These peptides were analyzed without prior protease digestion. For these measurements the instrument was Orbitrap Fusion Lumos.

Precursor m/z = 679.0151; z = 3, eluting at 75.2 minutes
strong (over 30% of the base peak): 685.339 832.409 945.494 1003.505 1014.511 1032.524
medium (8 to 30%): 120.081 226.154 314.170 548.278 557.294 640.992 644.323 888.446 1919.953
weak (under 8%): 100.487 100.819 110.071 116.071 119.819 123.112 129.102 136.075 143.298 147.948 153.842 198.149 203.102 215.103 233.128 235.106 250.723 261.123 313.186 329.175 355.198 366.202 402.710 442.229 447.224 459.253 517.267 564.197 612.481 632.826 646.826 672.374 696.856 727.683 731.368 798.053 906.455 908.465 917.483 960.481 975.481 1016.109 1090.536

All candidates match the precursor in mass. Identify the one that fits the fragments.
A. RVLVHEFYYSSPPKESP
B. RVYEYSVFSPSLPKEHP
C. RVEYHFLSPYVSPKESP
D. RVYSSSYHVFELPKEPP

RVEYHFLSPYVSPKESP, listed as C. Count the b and y ions that match: 5 for A, 4 for B, 15 for C and 3 for D.

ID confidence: 0.98
Explained peaks: 110.071 = imm. H, 116.071 = y1, 120.081 = b2-NH3 2+, 136.075 = imm. Y, 203.102 = y2, 226.154 = internal-PK, 233.128 = internal-PY-CO, 261.123 = internal-PY, 313.186 = internal-SPK, 355.198 = internal-PKE, 442.229 = y4-H2O, 447.224 = internal-SPYV, 548.278 = b4, 557.294 = y5, 644.323 = y6, 646.826 = b10 2+, 672.374 = internal-PYVSPK, 685.339 = b5, 731.368 = b12-NH3 2+, 832.409 = b6, 888.446 = y8-H2O, 906.455 = y8, 908.465 = b15-NH3 2+, 945.494 = b7, 960.481 = b16 2+, 1003.505 = y9, 1014.511 = b8-H2O, 1032.524 = b8, 1090.536 = y10, 1919.953 = b16